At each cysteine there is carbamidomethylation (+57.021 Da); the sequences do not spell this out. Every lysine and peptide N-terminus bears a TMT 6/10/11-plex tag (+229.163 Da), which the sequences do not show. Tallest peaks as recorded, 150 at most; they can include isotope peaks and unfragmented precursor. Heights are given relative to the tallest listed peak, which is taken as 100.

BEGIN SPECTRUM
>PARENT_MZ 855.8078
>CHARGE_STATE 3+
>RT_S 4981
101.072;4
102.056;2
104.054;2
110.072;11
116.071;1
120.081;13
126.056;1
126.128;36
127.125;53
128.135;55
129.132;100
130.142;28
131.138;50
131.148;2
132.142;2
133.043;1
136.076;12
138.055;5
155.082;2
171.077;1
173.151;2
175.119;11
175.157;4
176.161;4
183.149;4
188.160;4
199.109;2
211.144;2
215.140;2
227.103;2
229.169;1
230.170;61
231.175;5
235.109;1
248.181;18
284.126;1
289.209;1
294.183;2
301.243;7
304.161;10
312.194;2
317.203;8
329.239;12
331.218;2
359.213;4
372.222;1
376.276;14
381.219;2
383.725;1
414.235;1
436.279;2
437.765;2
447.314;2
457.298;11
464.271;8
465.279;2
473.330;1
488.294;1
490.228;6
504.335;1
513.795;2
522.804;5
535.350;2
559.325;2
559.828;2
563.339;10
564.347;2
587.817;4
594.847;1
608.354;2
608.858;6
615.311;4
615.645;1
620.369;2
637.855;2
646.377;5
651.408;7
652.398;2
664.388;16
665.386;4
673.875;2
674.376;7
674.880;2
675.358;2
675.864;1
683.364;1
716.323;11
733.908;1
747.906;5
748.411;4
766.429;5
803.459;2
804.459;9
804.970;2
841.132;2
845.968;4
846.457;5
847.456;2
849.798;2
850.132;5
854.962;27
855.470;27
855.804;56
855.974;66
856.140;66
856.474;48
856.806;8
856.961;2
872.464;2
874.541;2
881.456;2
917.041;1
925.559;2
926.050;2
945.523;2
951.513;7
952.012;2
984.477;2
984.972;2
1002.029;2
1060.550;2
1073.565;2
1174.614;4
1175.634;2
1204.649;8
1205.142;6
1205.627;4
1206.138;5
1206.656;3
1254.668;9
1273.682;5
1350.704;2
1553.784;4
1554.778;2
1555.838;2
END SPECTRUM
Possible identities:
* SFVTPLTSMVVTKPEGEER 0.99
Theoretical neutral mass: 2564.3926 Da | Share of listed intensity explained: 63% | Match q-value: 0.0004 | From protein: Inter-alpha-trypsin inhibitor heavy chain 4 (ITIH4, A0ABI7XZM6) | Location: 637-655 | Protein's organism: Felis catus | Measured neutral mass: 2564.402 Da | Termini: one end was not made by the enzyme
Ions assigned:
Imm-E	102.056
Imm-M	104.054
Imm-F	120.081
reporter ion	126.128
reporter ion	127.125
reporter ion	128.135
reporter ion	129.132
reporter ion	130.142
reporter ion	131.138
reporter ion	131.148
reporter ion M+1	132.142
y1	175.119
intact tag	230.170
intact tag M+1	231.175
int(PEG)	284.126
a1	289.209
int(TPL-H2O)	294.183
y2	304.161
int(TPL)	312.194
b1	317.203
a2	436.279
b2	464.271
y4	490.228
a3	535.350
b3	563.339
b3 M+1	564.347
y8²⁺	587.817
b4-H2O	646.377
b4	664.388
b4 M+1	665.386
y6	716.323
prec-H2O³⁺	849.798
prec-NH3³⁺	850.132
prec³⁺	855.804
prec³⁺ M+1	856.140
prec³⁺ M+2	856.474
prec³⁺ M+3	856.806
b13-NH3²⁺	917.041
b13²⁺	925.559
y15²⁺	951.513
y15²⁺ M+1	952.012
y16²⁺	1002.029
y8	1174.614
b9-H2O	1175.634
y9	1273.682

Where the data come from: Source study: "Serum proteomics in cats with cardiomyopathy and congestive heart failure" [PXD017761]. The sample was obtained from Felis catus. Experimental condition: material: serum. The protease here was trypsin. Spectrometer: Q Exactive.